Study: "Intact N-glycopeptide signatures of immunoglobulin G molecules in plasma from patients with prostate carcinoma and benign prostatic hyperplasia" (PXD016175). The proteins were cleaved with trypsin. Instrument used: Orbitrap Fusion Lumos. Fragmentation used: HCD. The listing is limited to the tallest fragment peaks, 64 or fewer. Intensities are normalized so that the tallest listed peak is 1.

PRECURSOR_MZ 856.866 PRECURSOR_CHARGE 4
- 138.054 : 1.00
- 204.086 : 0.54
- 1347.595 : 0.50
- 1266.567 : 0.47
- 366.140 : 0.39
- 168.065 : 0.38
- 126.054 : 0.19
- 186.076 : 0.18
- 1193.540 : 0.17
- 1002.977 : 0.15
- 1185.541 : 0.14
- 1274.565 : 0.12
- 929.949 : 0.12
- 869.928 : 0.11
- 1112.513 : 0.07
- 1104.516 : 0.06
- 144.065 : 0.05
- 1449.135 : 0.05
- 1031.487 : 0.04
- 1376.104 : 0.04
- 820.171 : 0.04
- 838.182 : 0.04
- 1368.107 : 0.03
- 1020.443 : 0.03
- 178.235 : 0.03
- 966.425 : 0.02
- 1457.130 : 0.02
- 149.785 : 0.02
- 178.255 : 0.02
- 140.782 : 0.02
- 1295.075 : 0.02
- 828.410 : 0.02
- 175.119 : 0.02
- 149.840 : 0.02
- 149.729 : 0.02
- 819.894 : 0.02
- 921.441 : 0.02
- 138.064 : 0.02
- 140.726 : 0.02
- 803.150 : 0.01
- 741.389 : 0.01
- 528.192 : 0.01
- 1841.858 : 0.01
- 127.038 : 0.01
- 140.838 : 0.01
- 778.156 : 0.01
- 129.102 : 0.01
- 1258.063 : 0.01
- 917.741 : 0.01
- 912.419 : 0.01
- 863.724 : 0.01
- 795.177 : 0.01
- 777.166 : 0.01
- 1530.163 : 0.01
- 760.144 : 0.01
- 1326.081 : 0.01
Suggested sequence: no reliable match
Precursor neutral mass: 3423.435 Da